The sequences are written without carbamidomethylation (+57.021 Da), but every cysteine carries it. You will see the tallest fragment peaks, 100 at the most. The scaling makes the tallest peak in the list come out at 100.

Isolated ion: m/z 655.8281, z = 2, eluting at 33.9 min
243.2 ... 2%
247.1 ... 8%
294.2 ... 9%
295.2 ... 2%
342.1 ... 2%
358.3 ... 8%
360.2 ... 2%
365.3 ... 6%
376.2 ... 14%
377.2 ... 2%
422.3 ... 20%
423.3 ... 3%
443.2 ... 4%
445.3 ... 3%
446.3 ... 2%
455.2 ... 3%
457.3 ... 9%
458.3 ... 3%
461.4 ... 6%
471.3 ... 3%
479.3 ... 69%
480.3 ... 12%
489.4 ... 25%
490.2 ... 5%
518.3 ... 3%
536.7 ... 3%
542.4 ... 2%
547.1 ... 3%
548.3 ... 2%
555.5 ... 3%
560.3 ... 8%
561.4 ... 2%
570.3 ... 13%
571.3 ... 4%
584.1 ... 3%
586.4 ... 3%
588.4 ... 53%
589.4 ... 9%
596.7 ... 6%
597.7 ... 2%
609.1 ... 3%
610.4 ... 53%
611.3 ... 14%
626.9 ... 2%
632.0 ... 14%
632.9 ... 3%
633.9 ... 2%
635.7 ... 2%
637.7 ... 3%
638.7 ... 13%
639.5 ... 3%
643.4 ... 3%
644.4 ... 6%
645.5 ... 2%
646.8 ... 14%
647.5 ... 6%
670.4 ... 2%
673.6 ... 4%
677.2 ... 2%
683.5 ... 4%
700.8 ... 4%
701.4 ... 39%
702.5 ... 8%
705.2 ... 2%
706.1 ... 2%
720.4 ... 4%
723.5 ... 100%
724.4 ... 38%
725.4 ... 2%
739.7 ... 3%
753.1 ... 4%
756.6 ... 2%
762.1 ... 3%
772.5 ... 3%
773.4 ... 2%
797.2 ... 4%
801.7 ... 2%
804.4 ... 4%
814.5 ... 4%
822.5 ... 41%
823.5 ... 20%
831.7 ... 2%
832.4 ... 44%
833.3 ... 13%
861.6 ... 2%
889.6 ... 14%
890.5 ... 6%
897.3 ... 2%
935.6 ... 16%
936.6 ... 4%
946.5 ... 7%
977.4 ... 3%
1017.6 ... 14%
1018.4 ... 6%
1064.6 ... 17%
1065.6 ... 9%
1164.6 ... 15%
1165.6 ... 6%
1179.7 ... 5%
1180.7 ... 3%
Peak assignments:
294.2 → y2
365.3 → y3
422.3 → y4
479.3 → y5
610.4 → y6
723.5 → y7
822.5 → y8
935.6 → y9
1064.6 → y10
1179.7 → y11
247.1 → b2
376.2 → b3
489.4 → b4
588.4 → b5
701.4 → b6
832.4 → b7
889.6 → b8
946.5 → b9
1017.6 → b10
1164.6 → b11
358.3 → b3-H2O
471.3 → b4-H2O
570.3 → b5-H2O
814.5 → b7-H2O
560.3 → a5
646.8 → precursor-H2O++
377.2 → b3 iso1
423.3 → y4 iso1
480.3 → y5 iso1
490.2 → b4 iso1
589.4 → b5 iso1
611.3 → y6 iso1
702.5 → b6 iso1
724.4 → y7 iso1
823.5 → y8 iso1
833.3 → b7 iso1
890.5 → b8 iso1
936.6 → y9 iso1
1018.4 → b10 iso1
1065.6 → y10 iso1
1165.6 → b11 iso1
1180.7 → y11 iso1
Peptide call: MDELVLMGGAFK (confident)
PTMs: none
Elemental formula: C58H95N13O17S2
Calculated monoisotopic mass: 1309.6410 Da
Backbone bonds with an ion: 11 of 11
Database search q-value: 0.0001
Precursor neutral mass: 1309.642 Da

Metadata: The specimen is from Eubacterium limosum. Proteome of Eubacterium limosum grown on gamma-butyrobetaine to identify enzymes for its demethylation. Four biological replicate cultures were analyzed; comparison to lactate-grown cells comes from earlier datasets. Cells lysed (RIPA, urea/thiourea), TCA precipitated, reduced, alkylated, trypsin digested; online 2D LC (high-pH C18 in 8 fractions, then low-pH C18) on Orbitrap Fusion, data-dependent MS/MS. Experimental condition: strain: ATCC 8486; genome: CP019962.1; material: cells; treatment: gamma-butyrobetaine as growth substrate; dose: 50 mM; medium: defined anaerobic low salt medium. The enzyme used for digestion was trypsin. The measurements were made on Orbitrap Fusion. Expect fragment mass errors of up to 0.5 m/z.